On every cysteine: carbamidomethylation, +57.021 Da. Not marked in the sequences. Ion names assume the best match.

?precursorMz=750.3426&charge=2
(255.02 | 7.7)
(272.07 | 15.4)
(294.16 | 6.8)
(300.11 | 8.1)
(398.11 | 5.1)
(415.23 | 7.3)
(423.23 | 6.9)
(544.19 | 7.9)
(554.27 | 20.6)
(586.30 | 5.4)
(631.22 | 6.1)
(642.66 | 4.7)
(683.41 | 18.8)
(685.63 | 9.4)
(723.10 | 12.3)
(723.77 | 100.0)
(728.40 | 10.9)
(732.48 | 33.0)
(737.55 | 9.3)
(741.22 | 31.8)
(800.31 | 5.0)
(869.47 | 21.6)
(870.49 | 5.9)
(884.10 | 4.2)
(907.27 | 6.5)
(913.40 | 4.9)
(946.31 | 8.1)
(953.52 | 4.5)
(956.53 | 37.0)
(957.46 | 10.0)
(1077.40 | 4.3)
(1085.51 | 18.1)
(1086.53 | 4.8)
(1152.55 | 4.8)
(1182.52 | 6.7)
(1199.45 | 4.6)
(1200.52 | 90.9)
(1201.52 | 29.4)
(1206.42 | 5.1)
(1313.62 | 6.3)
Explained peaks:
272.07 a2
294.16 y2
300.11 b2
398.11 b3-NH3
415.23 b3
423.23 y3
544.19 b4
554.27 y4
631.22 b5
683.41 y5
728.40 b6-H2O
741.22 prec-H2O(2+)
800.31 b7-NH3
869.47 y7
870.49 y7 13C
946.31 b8
956.53 y8
957.46 y8 13C
1077.40 b9
1085.51 y9
1086.53 y9 13C
1182.52 y10-H2O
1200.52 y10
1201.52 y10 13C
1206.42 b10
1313.62 y11
Best hit: WLDESDAEMELR(+6.02) [high, 99%]
Modified residues: a heavy SILAC label on R12
Calculated monoisotopic mass: 1498.6705 Da
Error: +0.1 ppm
Backbone bonds with an ion: 9 of 11
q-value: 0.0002
Source protein: Very-long-chain (3R)-3-hydroxyacyl-CoA dehydratase 3 (HACD3, Q9P035)
Location: 110-121
Order not shown by the fragments: D6-A7, L11-R12

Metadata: The biological source of the sample is Homo sapiens. Sample conditions: strain: Flp-In T-REx 293; material: cells; time: 3 h induction. Enzymatic digestion was performed using trypsin. For these measurements the instrument was LTQ Orbitrap Elite. MS2 resolution: low (0.5 m/z tolerance).